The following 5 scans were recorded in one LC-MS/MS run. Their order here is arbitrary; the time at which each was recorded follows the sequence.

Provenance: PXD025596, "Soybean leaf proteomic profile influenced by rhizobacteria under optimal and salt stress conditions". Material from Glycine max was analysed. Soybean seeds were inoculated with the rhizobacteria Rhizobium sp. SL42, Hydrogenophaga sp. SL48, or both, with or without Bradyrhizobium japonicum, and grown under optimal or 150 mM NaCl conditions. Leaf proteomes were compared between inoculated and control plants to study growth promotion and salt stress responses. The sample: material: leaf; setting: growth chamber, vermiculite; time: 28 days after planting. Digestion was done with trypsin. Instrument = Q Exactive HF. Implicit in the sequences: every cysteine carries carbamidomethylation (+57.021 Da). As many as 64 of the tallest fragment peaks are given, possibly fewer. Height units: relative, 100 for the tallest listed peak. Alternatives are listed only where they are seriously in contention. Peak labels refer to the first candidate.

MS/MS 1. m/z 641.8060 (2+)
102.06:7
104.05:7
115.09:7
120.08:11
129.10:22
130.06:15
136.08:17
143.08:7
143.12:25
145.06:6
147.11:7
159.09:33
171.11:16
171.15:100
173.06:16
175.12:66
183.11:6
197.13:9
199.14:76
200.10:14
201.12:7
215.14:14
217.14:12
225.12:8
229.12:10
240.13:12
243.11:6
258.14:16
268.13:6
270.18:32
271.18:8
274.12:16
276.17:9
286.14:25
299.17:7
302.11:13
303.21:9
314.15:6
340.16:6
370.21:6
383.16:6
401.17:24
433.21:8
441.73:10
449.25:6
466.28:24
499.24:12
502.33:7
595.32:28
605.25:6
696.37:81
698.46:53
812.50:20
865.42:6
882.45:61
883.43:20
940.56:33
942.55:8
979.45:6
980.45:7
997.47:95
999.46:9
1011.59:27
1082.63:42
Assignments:
- Imm-E, 102.06
- Imm-Y, 136.08
- int. GI-CO, 143.12
- a2, 145.06
- Imm-W, 159.09
- int. GI, 171.11
- b2, 173.06
- y1, 175.12
- int. ID-CO, 201.12
- int. ID, 229.12
- a3, 258.14
- b3-H2O, 268.13
- int. DW-CO, 274.12
- b3, 286.14
- int. DW, 302.11
- y2, 303.21
- b4-H2O, 383.16
- b4, 401.17
- y6-NH3++, 433.21
- y6++, 441.73
- y3-NH3, 449.25
- y3, 466.28
- y7++, 499.24
- y4, 595.32
- y5, 696.37
- y6-NH3, 865.42
- y6, 882.45
- y7-NH3, 980.45
- y7, 997.47
Likeliest peptide: DGIDWTEYKR
Certainty: firm, 99%
Another precursor seems to contribute: VVAAGANPVLITR [z=2] - b2 199.14, b3 270.18, y2 276.17, y4 502.33, y6 698.46, y7 812.50, y9 940.56, y10 1011.59, y11 1082.63
tR = 74.5 min

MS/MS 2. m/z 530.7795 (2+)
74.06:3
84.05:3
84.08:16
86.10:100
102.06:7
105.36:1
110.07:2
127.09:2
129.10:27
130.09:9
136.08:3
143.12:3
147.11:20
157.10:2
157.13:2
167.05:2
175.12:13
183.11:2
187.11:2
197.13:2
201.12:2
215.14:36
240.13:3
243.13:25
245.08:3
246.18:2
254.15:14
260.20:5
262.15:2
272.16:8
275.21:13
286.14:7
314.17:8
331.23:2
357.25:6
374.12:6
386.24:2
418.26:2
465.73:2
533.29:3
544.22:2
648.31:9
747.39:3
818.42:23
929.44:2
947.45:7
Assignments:
- Imm-E-H2O, 84.05
- Imm-K-NH3, 84.08
- Imm-L/I, 86.10
- Imm-E, 102.06
- y1-H2O, 129.10
- y1-NH3, 130.09
- y1, 147.11
- a2, 215.14
- b2, 243.13
- int. DE, 245.08
- y2, 275.21
- int. AVD, 286.14
- b3, 314.17
- int. DEE, 374.12
- y3-H2O, 386.24
- y4, 533.29
- y5, 648.31
- y6, 747.39
- y7, 818.42
Likeliest peptide: IEAVDEEKK
Certainty: firm, 99%
tR = 35.0 min

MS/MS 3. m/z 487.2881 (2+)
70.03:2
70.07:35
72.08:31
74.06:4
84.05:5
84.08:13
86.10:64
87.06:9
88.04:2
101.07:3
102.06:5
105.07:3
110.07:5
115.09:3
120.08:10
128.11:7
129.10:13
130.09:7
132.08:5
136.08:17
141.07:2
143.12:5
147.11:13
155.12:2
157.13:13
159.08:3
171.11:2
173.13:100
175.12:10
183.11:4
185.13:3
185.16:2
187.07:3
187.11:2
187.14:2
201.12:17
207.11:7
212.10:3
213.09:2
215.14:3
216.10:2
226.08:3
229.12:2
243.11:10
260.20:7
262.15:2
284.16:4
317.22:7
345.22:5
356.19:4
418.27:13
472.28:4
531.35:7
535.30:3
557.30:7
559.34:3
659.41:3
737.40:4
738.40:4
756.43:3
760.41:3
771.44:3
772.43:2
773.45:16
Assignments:
- Imm-T, 74.06
- Imm-Q-NH3, 84.05
- Imm-K-NH3, 84.08
- Imm-L/I, 86.10
- Imm-N, 87.06
- Imm-Q, 101.07
- y1-H2O, 129.10
- y1-NH3, 130.09
- int. TG-H2O, 141.07
- int. GL-CO, 143.12
- y1, 147.11
- int. TG, 159.08
- int. GL, 171.11
- a2, 173.13
- b2-H2O, 183.11
- int. IT-CO, 187.14
- b2, 201.12
- int. IT, 215.14
- int. NQ, 243.11
- y2, 260.20
- y3, 317.22
- int. INQ, 356.19
- y4, 418.27
- y5, 531.35
- y6, 659.41
- y7-NH3, 756.43
- y7, 773.45
Likeliest peptide: SINQITGLK
Certainty: firm, 99%
tR = 68.5 min

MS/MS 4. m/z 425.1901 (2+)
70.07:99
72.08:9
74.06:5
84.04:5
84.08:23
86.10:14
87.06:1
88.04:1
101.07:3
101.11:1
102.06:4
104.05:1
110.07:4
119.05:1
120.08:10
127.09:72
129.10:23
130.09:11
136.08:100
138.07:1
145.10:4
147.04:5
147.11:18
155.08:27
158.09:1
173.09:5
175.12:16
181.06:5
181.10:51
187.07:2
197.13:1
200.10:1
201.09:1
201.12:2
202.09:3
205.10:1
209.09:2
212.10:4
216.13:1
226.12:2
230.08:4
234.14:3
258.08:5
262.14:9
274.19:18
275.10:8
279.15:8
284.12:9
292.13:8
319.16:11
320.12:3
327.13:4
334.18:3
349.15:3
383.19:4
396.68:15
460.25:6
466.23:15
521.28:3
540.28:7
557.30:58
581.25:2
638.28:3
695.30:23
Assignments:
- Imm-P, 70.07
- Imm-K-NH3, 84.08
- Imm-D, 88.04
- Imm-K, 101.11
- Imm-F, 120.08
- a2, 127.09
- y1-H2O, 129.10
- y1-NH3, 130.09
- y1, 147.11
- b2, 155.08
- int. FG, 205.10
- b3, 212.10
- int. GGD, 230.08
- y2, 262.14
- y3, 319.16
- int. GDF, 320.12
- int. PGGD, 327.13
- y8++, 396.68
- y4, 466.23
- y5, 581.25
- y6, 638.28
- y7, 695.30
Likeliest peptide: GPGGDFGDK
Certainty: firm, 99%
tR = 38.3 min

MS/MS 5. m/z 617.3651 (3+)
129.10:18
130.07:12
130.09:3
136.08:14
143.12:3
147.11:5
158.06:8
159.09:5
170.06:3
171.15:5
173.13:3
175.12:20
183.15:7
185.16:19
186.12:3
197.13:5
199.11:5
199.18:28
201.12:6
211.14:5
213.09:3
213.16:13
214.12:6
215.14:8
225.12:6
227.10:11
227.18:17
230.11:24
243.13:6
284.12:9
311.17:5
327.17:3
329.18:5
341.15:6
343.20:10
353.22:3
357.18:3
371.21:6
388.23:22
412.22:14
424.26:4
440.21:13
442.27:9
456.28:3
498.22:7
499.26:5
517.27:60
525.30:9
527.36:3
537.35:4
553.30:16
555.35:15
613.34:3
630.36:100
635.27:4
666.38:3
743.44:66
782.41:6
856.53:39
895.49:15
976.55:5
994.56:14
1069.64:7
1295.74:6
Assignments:
- int. VT-CO, 173.13
- y1, 175.12
- int. LP-CO, 183.15
- a2, 185.16
- int. NV-CO, 186.12
- int. PE-CO, 199.11
- int. LL-CO, 199.18
- int. VT, 201.12
- int. LP, 211.14
- b2, 213.16
- int. NV, 214.12
- int. LE-CO, 215.14
- int. LE-H2O, 225.12
- int. PE, 227.10
- int. LL, 227.18
- int. TQ, 230.11
- int. LE, 243.13
- int. PEG, 284.12
- int. VTQ-H2O, 311.17
- int. VTQ, 329.18
- int. PEGG, 341.15
- int. TQL, 343.20
- int. LEN, 357.18
- y3-NH3, 371.21
- y3, 388.23
- b4-H2O, 424.26
- int. PEGGV, 440.21
- b4, 442.27
- y4-H2O, 499.26
- y4, 517.27
- a5, 527.36
- b5-H2O, 537.35
- int. PEGGVL, 553.30
- b5, 555.35
- y5-NH3, 613.34
- y5, 630.36
- y6, 743.44
- y7, 856.53
- b9, 895.49
- b10-H2O, 976.55
- b10, 994.56
- y10, 1069.64
- y12, 1295.74
Likeliest peptide: LVTQLPEGGVLLLENVR
Certainty: firm, 99%
tR = 118.5 min